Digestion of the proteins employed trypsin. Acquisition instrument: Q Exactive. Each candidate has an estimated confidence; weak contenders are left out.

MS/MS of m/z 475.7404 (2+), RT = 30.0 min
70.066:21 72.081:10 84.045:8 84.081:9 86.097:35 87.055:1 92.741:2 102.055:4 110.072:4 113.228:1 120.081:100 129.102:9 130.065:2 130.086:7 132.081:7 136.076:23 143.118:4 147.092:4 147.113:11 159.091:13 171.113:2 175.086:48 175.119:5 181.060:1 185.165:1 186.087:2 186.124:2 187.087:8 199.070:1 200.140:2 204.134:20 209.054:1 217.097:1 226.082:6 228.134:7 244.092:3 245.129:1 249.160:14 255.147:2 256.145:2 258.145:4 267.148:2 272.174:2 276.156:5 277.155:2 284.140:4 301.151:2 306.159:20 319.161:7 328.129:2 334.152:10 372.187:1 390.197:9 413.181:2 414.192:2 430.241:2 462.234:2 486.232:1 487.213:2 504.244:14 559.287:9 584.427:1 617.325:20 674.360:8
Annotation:
84.081 → immonium K-17
86.097 → immonium L/I
87.055 → immonium N
120.081 → immonium F
129.102 → y_1-18
130.086 → y_1-17
147.113 → y_1
159.091 → immonium W
186.087 → internal NA
186.124 → y_2-18
187.087 → y_4-17(2+)
200.140 → internal LN-28
204.134 → y_2
228.134 → internal LN
244.092 → internal ADG
301.151 → y_3-18
306.159 → a_2
319.161 → y_3
334.152 → b_2
372.187 → y_4-18
390.197 → y_4
486.232 → y_5-18
487.213 → y_5-17
504.244 → y_5
617.325 → y_6
Candidates, best first:
1) FWLNADGK (99%)
Elemental formula: C45H63N11O12 | Share of listed intensity explained: 59% | Cleavages seen: 6 of 7 | Observed mass: 949.466 Da